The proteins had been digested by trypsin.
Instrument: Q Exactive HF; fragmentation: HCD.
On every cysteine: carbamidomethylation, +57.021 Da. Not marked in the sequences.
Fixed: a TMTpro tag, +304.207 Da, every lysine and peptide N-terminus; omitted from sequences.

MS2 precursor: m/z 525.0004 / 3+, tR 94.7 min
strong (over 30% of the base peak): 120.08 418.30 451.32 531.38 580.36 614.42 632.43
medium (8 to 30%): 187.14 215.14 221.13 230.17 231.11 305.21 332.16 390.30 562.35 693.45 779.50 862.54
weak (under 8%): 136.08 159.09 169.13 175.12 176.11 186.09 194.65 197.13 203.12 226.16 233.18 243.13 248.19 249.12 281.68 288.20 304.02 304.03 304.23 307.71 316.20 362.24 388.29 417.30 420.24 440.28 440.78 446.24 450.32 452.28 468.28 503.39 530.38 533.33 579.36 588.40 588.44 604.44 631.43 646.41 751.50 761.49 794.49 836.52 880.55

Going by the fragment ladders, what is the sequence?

The 3+ precursor ion, m/z 525.0004, has neutral mass 1571.979 Da.

y fragments, read from the C-terminus, starting with one water and one proton (19.018):
y1 451.32: +432.30 = K(+304.21)
y2 580.36: +129.04 = E
y3 693.45: +113.09 = L/I
y4 794.49: +101.04 = T
Step from the last y ion to MH+: 778.50 = a gap, not read here

b ions in order from the N-terminus, measured from a proton (1.007):
b1 418.30: +417.29 = L/I with the terminal +304.21
b2 531.38: +113.08 = L/I
b3 632.43: +101.05 = T
b4 779.50: +147.07 = F
b5 880.55: +101.05 = T
Between the last b ion and the whole peptide (MH+ - H2O): 674.43 = a gap, not read here

Spectrum assigned to IITFTLEK (calc. 1571.978 Da). Telling L from I takes more than these masses.

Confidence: very high
Fragment annotation:
120.08  F immonium
418.30  b1
531.38  b2
451.32  y1
580.36  y2
632.43  b3
614.42  b3-H2O
305.21  intact tag
390.30  a1
187.14  internal-IT-CO
862.54  b5-H2O
779.50  b4
562.35  y2-H2O
231.11  internal-TF-H2O
221.13  internal-TF-CO
693.45  y3
215.14  internal-IT
761.49  b4-H2O
880.55  b5
503.39  a2
197.13  internal-IT-H2O
751.50  a4
249.12  internal-TF
281.68  y2-H2O^2+
794.49  y4
604.44  a3
243.13  internal-LE
226.16  y1^2+